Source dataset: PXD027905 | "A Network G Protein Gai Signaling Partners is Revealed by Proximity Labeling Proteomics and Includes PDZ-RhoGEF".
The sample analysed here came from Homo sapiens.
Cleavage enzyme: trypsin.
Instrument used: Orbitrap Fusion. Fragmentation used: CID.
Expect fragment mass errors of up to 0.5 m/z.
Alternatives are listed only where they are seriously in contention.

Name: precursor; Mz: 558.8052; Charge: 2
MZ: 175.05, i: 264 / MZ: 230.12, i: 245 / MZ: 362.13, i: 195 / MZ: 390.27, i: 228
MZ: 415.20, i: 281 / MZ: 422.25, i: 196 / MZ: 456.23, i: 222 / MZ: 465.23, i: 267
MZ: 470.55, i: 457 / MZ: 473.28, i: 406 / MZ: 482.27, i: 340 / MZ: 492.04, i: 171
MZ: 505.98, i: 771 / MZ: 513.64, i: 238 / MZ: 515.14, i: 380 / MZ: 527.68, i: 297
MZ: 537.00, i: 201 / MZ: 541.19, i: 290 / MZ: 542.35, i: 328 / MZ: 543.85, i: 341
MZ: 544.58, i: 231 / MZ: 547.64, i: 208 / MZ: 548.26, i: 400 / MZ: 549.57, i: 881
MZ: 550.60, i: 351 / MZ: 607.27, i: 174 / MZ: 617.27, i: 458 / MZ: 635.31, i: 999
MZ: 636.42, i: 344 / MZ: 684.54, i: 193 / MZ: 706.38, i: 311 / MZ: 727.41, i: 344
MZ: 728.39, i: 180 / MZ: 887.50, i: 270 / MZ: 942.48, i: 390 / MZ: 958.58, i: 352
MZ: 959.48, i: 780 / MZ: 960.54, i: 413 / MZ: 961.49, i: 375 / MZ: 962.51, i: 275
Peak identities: y1 at 175.05; y4 at 482.27; y7 at 727.41; b1 at 390.27; b3 at 548.26; b4 at 635.31; b7 at 942.48; y4-NH3 at 465.23; b4-H2O at 617.27; a1 at 362.13; a4 at 607.27; parent-H2O 2+ at 549.57; b4 M+1 at 636.42; y7 M+1 at 728.39
Peptide call: [TMT6plex]-C[Carbamidomethyl]SASPPLR
Conf.: high, 95%
Source protein: Proliferation marker protein Ki-67 (MKI67, P46013); Organism: Homo sapiens; Neutral mass: 1115.596 Da